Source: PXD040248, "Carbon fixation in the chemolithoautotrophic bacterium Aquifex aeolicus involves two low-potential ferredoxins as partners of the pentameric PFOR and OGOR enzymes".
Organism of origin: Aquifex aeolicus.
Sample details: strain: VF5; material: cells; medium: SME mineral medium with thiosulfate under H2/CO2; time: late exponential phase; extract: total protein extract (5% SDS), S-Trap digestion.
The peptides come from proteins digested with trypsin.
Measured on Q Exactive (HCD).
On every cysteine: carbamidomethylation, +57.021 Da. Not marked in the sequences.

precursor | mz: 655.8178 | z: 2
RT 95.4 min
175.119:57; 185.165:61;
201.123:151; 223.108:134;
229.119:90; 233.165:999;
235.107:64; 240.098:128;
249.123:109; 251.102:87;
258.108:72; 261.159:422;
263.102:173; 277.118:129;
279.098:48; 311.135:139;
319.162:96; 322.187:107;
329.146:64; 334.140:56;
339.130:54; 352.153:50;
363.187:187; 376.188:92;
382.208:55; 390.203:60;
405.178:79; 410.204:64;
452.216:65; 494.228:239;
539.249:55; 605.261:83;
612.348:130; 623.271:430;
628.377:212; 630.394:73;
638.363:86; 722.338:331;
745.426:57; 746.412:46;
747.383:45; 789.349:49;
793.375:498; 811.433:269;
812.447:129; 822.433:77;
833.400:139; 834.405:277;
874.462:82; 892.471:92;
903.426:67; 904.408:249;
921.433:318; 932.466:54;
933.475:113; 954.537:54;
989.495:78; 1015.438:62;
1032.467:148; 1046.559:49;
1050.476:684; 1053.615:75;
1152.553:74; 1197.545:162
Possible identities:
- LFEQAVEMSEK - confident, 99%
PTMs: none
Molecular formula: C57H91N13O20S
Bond coverage: 8 of 10
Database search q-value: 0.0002
Precursor neutral mass: 1309.621 Da
Specificity: one end was not made by the enzyme
Order not shown by the fragments: S9-K11
Peak assignments: 363.187 y3, 494.228 y4, 623.271 y5, 722.338 y6, 793.375 y7, 921.433 y8, 1050.476 y9, 1197.545 y10, 261.159 b2, 390.203 b3, 605.261 y5-H2O, 903.426 y8-H2O, 904.408 y8-NH3, 452.216 y8-H2O²⁺, 1032.467 y9-H2O, 233.165 a2, 201.123 int(VE-CO), 229.119 int(VE), 240.098 int(EQ-H2O), 249.123 int(FE-CO), 258.108 int(EQ), 277.118 int(FE), 311.135 int(EQA-H2O), 329.146 int(EQA), 405.178 int(FEQ)